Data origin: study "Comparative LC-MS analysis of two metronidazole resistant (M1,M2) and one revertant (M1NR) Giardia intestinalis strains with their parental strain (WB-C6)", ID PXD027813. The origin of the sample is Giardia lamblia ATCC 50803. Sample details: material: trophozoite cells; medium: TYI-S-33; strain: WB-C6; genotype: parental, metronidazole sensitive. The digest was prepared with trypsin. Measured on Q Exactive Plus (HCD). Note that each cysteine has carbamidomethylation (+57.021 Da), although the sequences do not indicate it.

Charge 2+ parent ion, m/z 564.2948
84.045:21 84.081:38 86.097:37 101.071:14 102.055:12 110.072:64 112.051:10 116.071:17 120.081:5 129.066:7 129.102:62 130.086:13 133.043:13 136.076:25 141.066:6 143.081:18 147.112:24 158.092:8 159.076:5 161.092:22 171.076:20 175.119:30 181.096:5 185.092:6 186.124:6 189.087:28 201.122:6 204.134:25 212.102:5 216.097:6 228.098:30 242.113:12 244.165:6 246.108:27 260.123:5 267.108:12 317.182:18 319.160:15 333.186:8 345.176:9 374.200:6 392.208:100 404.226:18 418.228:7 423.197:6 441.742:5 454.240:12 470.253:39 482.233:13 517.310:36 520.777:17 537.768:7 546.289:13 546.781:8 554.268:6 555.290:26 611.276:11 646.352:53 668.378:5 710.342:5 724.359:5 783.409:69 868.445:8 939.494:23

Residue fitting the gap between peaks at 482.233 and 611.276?
A gap of 129.043 fits glutamate (E), residue mass 129.043.

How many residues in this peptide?
It has 9 residues.

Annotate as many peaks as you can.
y1 +K at 147.11, y4 +VRD at 517.31, y5 +E at 646.35, b4 at 482.23, b5 +E at 611.28, b6 +V at 710.34, y1-18 at 129.10, y1-17 at 130.09, a4 at 454.24, p-18(2+) at 555.29, internal-SKE at 345.18, immonium E-18 at 84.05, immonium K-17 at 84.08, immonium E at 102.06, immonium H at 110.07

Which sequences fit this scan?
HSKEEVRDK, 0.95

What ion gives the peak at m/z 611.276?
m/z: 611.276 | Ion: b5 | Description: the first 5 residues (HSKEE), charge 1+

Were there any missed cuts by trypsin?
Yes; the enzyme missed 2, after K3 and R7.

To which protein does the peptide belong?
Histidyl-tRNA synthetase (GL50803_0022808, A8B6T4, Giardia intestinalis), residues 626 to 634.